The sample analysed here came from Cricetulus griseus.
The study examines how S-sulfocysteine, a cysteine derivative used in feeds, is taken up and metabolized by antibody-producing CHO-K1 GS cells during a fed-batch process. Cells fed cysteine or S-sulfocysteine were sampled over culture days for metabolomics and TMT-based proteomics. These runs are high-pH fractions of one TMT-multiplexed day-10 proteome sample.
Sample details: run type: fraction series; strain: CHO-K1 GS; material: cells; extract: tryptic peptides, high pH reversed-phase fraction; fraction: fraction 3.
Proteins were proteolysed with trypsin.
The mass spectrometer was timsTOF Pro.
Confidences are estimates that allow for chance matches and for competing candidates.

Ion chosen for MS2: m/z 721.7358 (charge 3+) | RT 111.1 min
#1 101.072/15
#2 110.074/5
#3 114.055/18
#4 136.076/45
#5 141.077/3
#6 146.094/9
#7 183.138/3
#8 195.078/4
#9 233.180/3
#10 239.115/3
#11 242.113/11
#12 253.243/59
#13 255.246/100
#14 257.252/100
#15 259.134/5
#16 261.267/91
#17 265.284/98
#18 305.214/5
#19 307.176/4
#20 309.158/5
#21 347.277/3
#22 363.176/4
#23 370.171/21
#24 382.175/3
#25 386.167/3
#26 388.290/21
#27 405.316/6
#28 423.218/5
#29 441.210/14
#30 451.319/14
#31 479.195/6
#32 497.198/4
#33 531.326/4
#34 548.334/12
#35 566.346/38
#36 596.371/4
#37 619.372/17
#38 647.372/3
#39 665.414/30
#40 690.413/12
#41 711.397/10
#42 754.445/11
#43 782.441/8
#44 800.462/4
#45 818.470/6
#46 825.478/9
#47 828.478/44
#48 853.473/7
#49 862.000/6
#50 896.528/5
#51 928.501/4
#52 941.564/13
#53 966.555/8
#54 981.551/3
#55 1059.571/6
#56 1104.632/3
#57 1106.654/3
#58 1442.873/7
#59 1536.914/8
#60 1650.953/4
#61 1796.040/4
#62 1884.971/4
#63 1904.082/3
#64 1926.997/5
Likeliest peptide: (+42.01)-AQQAADK(+304.21)YLYVDK(+304.21), probability 99%
Calculated monoisotopic mass: 2162.1869 Da
Matched intensity: 36%
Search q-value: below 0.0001
Annotation: y1+ = 451.319, y2+ = 566.346, y3+ = 665.414, y4+ = 828.478, y5+ = 941.564, y6+ = 1104.632, y7+ = 1536.914, y9++ = 862.000, b1+ = 114.055, b2+ = 242.113, b3+ = 370.171, b4+ = 441.210, b7+ = 1059.571, y2-H2O+ = 548.334, y11-H2O+ = 1904.082, internal QAAD = 386.167, internal ADK(+304.21) = 619.372, internal AADK(+304.21) = 690.413, internal DK(+304.21)Y = 711.397, internal ADK(+304.21)Y = 782.441, imm(Q) = 101.072, imm(Y) = 136.076, intact tag = 305.214